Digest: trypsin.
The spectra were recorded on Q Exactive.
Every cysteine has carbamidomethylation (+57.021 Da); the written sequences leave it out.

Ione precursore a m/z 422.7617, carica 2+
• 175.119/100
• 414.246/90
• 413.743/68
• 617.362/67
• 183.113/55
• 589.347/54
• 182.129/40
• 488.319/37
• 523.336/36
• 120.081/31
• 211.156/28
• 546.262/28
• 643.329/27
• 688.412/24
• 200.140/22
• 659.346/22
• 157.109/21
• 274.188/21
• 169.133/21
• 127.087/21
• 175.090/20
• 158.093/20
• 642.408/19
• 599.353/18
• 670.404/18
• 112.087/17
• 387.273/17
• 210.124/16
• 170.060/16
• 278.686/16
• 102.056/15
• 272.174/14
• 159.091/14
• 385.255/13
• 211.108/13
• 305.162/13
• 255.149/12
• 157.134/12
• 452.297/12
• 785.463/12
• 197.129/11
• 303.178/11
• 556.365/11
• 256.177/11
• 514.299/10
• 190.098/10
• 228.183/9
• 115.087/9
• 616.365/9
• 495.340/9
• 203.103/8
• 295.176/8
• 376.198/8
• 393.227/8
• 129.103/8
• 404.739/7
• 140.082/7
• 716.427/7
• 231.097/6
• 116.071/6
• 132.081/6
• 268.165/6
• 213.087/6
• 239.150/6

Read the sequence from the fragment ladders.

The precursor at m/z 422.7617, charge 2+, has a neutral mass of 843.509 Da.

For the y series, read from the C-terminus and start from water plus a proton (19.018):
y1 175.119: +156.101 = R
y3 393.227: +218.108 = possibly A + F
y5 589.347: +196.120 = possibly P + V
y6 688.412: +99.065 = V
Last y ion to whole peptide (MH+): 156.10 = R

In the b series, reading runs from the N-terminus and begins at a proton (1.007):
b2 256.177: +255.170 = possibly R + V
b4 452.297: +196.120 = possibly P + V
b5 523.336: +71.039 = A
b6 670.404: +147.068 = F
Spacing between the final b ion and MH+ minus water: 156.10 = R

These singly charged ions give only part of the sequence: RV[196.120 Da]AFR.

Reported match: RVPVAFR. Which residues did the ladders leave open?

The gap of 196.120 is PV, calculated 196.121.
Its calculated mass is 843.508 Da, and the precursor gives 843.509.

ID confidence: 95%
Peak assignments: 175.119 = y1+; 393.227 = y3+; 589.347 = y5+; 295.176 = y5++; 688.412 = y6+; 256.177 = b2+; 452.297 = b4+; 523.336 = b5+; 670.404 = b6+; 157.109 = y1-H2O+; 158.093 = y1-NH3+; 305.162 = y2-NH3+; 376.198 = y3-NH3+; 239.150 = b2-NH3+; 228.183 = a2+; 495.340 = a5+; 642.408 = a6+; 414.246 = p-NH3++; 268.165 = internal-PVA; 112.087 = imm R-NH3; 120.081 = imm F